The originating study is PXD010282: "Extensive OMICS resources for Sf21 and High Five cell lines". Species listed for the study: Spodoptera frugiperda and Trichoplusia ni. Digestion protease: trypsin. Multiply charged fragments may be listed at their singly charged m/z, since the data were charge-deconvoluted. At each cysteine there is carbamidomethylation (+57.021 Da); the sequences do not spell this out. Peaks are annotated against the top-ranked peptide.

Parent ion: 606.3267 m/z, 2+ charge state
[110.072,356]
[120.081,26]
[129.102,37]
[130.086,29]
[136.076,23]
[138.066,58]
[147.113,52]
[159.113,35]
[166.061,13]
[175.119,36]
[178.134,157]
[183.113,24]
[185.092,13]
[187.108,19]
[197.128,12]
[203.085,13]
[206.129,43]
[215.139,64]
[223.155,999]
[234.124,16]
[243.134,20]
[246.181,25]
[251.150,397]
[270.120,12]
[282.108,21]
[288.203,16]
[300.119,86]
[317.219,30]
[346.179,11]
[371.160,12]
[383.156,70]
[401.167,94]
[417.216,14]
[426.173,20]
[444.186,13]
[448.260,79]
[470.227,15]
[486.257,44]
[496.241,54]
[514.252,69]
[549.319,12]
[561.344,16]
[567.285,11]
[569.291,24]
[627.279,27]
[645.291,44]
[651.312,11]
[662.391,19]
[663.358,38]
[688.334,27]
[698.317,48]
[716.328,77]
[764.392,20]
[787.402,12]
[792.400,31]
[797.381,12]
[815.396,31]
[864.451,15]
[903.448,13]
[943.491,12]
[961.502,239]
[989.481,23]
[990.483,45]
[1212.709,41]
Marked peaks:
110.072 → immonium H
129.102 → y1-H2O
130.086 → y1-NH3
147.113 → y1
185.092 → PS internal
197.128 → TI-H2O internal
203.085 → MA internal
215.139 → TI internal
223.155 → a2
246.181 → y2
251.150 → b2
282.108 → PSD-H2O internal
300.119 → PSD internal
317.219 → y3
346.179 → TIM internal
401.167 → PSDT internal
417.216 → TIMA internal
448.260 → y4
514.252 → PSDTI internal
561.344 → y5
645.291 → PSDTIM internal
651.312 → b6
662.391 → y6
764.392 → b7
864.451 → y8
943.491 → y9-H2O
961.502 → y9
Sequence: HIPSDTIMAVK
Match confidence: 0.99
Competing matches: none close
PTMs: none; Formula: C53H90N14O16S; Precursor error: +0.7 ppm; Cleavages seen: 8 of 10; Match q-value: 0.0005; Neutral mass: 1210.639 Da; Order not shown by the fragments: H1-I2, S4-D5